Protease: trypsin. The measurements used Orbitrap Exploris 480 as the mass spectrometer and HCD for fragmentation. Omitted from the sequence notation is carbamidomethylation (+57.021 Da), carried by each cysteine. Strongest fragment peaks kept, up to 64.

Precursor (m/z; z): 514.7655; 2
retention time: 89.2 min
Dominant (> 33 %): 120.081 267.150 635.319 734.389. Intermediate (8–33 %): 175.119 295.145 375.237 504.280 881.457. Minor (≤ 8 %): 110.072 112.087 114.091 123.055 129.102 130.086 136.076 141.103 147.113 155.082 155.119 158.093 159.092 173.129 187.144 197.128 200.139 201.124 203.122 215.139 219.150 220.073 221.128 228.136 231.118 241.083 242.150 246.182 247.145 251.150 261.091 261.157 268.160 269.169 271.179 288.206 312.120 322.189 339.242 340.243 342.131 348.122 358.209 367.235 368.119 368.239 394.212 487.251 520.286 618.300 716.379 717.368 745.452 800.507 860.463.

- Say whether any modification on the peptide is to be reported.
  No modification to report.

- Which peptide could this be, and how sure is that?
  FFVMESLR (firm)

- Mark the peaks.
  imm R-17 at 112.087; imm F at 120.081; y(1)-17 at 158.093; SL-28 internal at 173.129; y(1) at 175.119; SL internal at 201.124; VM-28 internal at 203.122; FV-28 internal at 219.150; VM internal at 231.118; FV internal at 247.145; ME internal at 261.091; a(2) at 267.150; y(2)-17 at 271.179; y(2) at 288.206; b(2) at 295.145; MES internal at 348.122; y(3)-17 at 358.209; y(3) at 375.237; b(3) at 394.212; y(4)-17 at 487.251; y(4) at 504.280; y(5) at 635.319; y(6)-18 at 716.379; y(6)-17 at 717.368; y(6) at 734.389; y(7) at 881.457

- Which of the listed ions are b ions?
  b2 and b3.

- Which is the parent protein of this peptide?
  Citrate transport protein (A0A8R1WFC9), residues 207 to 214.